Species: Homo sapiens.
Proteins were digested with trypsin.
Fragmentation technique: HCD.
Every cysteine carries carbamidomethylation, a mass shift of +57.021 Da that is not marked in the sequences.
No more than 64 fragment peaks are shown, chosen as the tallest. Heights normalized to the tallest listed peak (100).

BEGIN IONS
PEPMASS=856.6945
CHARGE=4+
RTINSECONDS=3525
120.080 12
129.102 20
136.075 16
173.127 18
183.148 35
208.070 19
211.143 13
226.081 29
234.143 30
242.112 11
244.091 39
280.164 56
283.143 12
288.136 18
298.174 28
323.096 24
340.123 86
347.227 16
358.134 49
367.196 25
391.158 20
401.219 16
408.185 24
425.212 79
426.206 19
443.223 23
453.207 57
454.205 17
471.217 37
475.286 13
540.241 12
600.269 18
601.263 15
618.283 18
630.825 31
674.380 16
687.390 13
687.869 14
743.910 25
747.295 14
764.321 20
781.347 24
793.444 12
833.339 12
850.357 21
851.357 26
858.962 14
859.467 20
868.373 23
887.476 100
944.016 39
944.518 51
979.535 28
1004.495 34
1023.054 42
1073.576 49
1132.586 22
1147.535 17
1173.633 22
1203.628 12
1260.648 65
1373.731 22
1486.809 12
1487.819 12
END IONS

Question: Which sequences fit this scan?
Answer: ENNIFYSPISITSALGMVLLGAKDNTAQQISK [confident]

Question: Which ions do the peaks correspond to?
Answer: 887.476 (y17^2+), 340.123 (b3-18), 1260.648 (y12), 453.207 (b4-18), 280.164 (internal SPI-18), 944.518 (y18^2+ isotope), 1073.576 (y21^2+), 358.134 (b3), 1023.054 (y20^2+), 944.016 (y18^2+), 244.091 (b2), 471.217 (b4), 183.148 (internal PI-28), 1004.495 (y9), 630.825 (y12^2+), 234.143 (y2), 226.081 (b2-18), 979.535 (y19^2+), 298.174 (internal SPI), 851.357 (b7-17), 743.910 (y14^2+), 781.347 (b6), 868.373 (b7), 443.223 (a4), 1373.731 (y13), 1173.633 (y23^2+), 1132.586 (y10), 764.321 (b6-17), 859.467 (y16^2+ isotope), 129.102 (y1-18), 288.136 (internal GMV), 600.269 (b5-18), 618.283 (b5), 1147.535 (b10-18), 674.380 (y6), 136.075 (Y immonium), 401.219 (internal LGMV), 347.227 (y3), 601.263 (b5-17), 858.962 (y16^2+), 211.143 (internal PI), 475.286 (y4), 1487.819 (y14 isotope), 793.444 (y15^2+), 1486.809 (y14), 1203.628 (y11), 120.080 (F immonium)

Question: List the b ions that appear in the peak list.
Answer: b2, b3, b4, b5, b6 and b7.

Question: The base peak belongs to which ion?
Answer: m/z 887.476: y17^2+, the last 17 residues (GMVLLGAKDNTAQQISK), charge 2+.